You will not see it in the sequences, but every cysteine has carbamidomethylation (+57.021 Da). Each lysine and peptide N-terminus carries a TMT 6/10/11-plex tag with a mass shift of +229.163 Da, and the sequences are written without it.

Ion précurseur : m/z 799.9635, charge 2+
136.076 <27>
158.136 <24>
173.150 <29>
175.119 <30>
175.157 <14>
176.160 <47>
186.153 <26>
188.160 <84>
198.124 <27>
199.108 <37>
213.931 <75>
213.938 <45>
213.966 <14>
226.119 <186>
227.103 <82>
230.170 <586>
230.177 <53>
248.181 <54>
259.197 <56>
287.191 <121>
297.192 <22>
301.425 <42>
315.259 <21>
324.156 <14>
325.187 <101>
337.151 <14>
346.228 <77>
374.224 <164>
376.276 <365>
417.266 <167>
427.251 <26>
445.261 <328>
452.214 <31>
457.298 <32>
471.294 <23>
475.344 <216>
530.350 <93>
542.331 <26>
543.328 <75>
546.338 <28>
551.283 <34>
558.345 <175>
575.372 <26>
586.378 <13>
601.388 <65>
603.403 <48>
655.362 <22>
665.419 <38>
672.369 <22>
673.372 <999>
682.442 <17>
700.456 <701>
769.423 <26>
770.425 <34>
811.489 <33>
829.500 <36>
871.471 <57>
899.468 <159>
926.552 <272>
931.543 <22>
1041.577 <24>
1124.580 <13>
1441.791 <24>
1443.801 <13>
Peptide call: GSALDPEPQVK, confident
Formula: C65[13C]8H121N15[15N]2O22
Precursor mass error: +2.7 ppm
Explained intensity: 84%
Bonds covered: 10 of 10
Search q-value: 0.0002
Protein: Heterochromatin protein 1-binding protein 3 (Hp1bp3, Q3TEA8)
Taxon: Mus musculus
Neutral mass: 1597.912 Da
Assignments:
376.276 y1
475.344 y2
603.403 y3
700.456 y4
829.500 y5
926.552 y6
1041.577 y7
287.191 b1
374.224 b2
445.261 b3
558.345 b4
673.372 b5
770.425 b6
899.468 b7
1124.580 b9
586.378 y3-NH3
682.442 y4-H2O
811.489 y5-H2O
427.251 b3-H2O
655.362 b5-H2O
259.197 a1
346.228 a2
417.266 a3
530.350 a4
871.471 a7
198.124 int(PQ-CO)
199.108 int(PE-CO)
226.119 int(PQ)
227.103 int(PE)
324.156 int(PEP)
325.187 int(PQV)
452.214 int(PEPQ)
551.283 int(PEPQV)
230.170 intact tag

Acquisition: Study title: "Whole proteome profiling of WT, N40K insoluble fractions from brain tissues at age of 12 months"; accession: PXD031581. The material is from Mus musculus. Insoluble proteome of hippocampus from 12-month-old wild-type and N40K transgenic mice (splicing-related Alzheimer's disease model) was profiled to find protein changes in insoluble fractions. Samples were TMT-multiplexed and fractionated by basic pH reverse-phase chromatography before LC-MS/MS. The sample: run type: fraction series; material: hippocampus; time: 12 months of age; extract: RIPA-insoluble fraction (8 M urea, 2% SDS); tmt mix: wild type and N40K transgenic; fraction: 33. Digestion protease: trypsin. Fragmentation: HCD; instrument: Q Exactive HF.